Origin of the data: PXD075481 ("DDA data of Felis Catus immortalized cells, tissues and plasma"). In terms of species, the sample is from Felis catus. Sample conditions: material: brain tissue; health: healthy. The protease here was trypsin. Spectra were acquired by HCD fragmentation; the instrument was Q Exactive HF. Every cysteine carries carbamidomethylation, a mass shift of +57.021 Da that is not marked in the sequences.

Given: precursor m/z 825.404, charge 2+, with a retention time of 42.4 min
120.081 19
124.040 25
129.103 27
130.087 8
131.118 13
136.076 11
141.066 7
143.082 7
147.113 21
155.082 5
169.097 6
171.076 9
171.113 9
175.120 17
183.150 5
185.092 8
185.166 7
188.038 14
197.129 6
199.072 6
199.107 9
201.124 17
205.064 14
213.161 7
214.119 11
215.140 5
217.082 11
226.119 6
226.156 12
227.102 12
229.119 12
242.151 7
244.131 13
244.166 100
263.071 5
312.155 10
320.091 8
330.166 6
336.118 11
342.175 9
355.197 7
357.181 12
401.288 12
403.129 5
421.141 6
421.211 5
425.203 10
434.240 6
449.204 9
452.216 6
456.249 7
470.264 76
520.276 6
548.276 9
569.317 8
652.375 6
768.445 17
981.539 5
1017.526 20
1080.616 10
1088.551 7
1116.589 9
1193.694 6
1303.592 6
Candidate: GM[Oxidation]N[Deamidated]TLVGYDLVPEPK
Confidence: 99%
Competing matches: none
Theoretical neutral mass: 1648.8018 Da; Intensity explained: 47%; Cleavages seen: 8 of 14; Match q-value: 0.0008; Taxon: Felis catus; Observed mass: 1648.793 Da; Order not shown by the fragments: G1-M2, G7-V11, P12-E13
Assigned peaks: 129.103 y1-H2O, 130.087 y1-NH3, 136.076 Y immonium, 141.066 b2-CH4SO, 147.113 y1, 205.064 b2, 226.156 y2-H2O, 244.166 y2, 312.155 int. N[Deamidated]TL-H2O, 320.091 b3, 330.166 int. N[Deamidated]TL, 336.118 int. GYD, 355.197 y3-H2O, 403.129 b4-H2O, 421.141 b4, 449.204 int. GYDL, 470.264 y4, 1017.526 y9, 1116.589 y10